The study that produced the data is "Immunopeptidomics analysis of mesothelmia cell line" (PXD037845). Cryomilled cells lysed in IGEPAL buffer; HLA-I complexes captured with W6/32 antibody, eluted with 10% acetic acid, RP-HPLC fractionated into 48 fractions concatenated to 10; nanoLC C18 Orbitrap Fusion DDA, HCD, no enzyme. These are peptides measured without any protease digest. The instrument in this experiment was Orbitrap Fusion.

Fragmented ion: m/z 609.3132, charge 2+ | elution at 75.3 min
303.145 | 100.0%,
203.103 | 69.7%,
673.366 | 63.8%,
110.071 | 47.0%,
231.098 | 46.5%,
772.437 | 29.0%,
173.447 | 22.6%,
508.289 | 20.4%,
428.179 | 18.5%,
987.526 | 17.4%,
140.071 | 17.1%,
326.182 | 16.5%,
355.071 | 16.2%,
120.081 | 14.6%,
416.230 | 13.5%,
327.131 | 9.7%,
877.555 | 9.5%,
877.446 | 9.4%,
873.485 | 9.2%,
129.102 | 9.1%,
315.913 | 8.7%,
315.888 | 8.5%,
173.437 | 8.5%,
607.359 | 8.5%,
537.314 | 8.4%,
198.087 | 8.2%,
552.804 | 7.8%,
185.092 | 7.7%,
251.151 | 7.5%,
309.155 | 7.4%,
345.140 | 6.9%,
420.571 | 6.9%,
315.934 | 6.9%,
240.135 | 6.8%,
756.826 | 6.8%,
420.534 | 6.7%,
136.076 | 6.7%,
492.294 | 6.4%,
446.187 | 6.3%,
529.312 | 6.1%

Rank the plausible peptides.
1) TENTVGSLLHF (confidence 99%)

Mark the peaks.
303.145 [y2], 203.103 [a2], 673.366 [y6], 110.071 [imm H], 231.098 [b2], 772.437 [y7], 428.179 [b4-H2O], 987.526 [y9], 120.081 [imm F], 416.230 [y3], 327.131 [b3-H2O], 873.485 [y8], 251.151 [LH internal], 345.140 [b3], 446.187 [b4], 529.312 [y4]

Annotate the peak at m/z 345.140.
m/z 345.140 represents b3, namely the first 3 residues (TEN), charge 1+.

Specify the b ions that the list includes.
b2, b3 and b4.